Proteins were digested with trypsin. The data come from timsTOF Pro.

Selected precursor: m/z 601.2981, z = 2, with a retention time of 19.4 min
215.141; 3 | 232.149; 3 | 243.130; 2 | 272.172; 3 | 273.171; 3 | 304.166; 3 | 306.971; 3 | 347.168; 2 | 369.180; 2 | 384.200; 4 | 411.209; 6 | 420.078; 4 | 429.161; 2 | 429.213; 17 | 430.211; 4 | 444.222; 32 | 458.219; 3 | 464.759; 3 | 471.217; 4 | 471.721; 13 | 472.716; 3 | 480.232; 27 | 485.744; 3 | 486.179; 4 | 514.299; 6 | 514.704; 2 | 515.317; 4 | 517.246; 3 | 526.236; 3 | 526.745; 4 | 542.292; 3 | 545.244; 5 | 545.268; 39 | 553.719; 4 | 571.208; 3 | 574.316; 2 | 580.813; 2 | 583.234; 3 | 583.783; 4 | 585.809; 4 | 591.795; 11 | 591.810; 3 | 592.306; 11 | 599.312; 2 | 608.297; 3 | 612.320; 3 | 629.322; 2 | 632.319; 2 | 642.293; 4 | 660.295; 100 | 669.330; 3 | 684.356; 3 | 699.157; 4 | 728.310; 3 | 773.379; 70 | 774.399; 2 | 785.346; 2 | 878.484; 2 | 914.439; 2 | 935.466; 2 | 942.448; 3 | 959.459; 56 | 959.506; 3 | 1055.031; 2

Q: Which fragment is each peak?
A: 347.168: y3+ +DGR | 444.222: y4+ +P | 545.268: y5+ +T | 660.295: y6+ +D | 773.379: y7+ +I | 959.459: y8+ +W | 480.232: y8++ | 429.213: b3+ +LEW | 542.292: b4+ +I | 471.721: y8-NH3++ | 215.141: a2+ | 514.299: a4+ | 429.161: internal DTPD

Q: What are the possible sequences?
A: LEWIDTPDGR (prob. 99%)